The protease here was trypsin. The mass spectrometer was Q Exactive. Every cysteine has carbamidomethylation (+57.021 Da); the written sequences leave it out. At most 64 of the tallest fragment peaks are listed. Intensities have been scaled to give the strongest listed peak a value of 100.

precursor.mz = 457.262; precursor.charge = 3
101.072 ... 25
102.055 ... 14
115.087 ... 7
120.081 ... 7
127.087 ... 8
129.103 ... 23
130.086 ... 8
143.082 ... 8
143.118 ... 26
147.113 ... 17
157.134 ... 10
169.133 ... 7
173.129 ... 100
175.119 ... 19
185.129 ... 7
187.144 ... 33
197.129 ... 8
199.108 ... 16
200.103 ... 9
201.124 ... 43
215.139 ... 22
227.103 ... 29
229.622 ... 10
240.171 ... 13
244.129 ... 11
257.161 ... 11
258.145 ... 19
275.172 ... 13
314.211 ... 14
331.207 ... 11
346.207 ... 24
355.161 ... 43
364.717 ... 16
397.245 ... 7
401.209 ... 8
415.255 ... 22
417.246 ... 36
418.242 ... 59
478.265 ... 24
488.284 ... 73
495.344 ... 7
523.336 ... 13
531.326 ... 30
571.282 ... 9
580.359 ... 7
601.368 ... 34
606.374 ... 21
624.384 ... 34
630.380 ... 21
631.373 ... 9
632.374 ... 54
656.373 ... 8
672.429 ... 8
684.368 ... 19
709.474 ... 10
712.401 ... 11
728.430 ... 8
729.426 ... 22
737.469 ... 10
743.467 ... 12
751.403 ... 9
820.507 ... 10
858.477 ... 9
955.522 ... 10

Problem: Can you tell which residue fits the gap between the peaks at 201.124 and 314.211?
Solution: A difference of 113.087 is observed; it matches leucine or isoleucine (L/I), residue mass 113.084.

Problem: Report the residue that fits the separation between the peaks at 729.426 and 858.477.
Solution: The distance between the peaks is 129.051, which fits the residue mass of glutamate (E), 129.043.

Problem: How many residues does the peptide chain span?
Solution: Peptide length = 13 residues.

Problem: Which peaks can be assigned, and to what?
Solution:
- 147.113: y1 +K
- 275.172: y2 +Q
- 346.207: y3 +A
- 417.246: y4 +A
- 488.284: y5 +A
- 601.368: y6 +I
- 729.426: y7 +Q
- 858.477: y8 +E
- 955.522: y9 +P
- 478.265: y9++
- 201.124: b2 +SL
- 314.211: b3 +L
- 415.255: b4 +T
- 129.103: y1-H2O
- 130.086: y1-NH3
- 257.161: y2-H2O
- 258.145: y2-NH3
- 712.401: y7-NH3
- 397.245: b4-H2O
- 751.403: b7-H2O
- 173.129: a2
- 355.161: internal PEQ
- 101.072: Imm-Q
- 102.055: Imm-E

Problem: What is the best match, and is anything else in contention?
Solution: {"SLLTPEQIAAAQK": 0.99}

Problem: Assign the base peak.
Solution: The ion observed at m/z 173.129 is a2. It represents the first 2 residues (SL), charge 1+, minus CO.

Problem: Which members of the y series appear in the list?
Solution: y1, y2, y3, y4, y5, y6, y7, y8 and y9.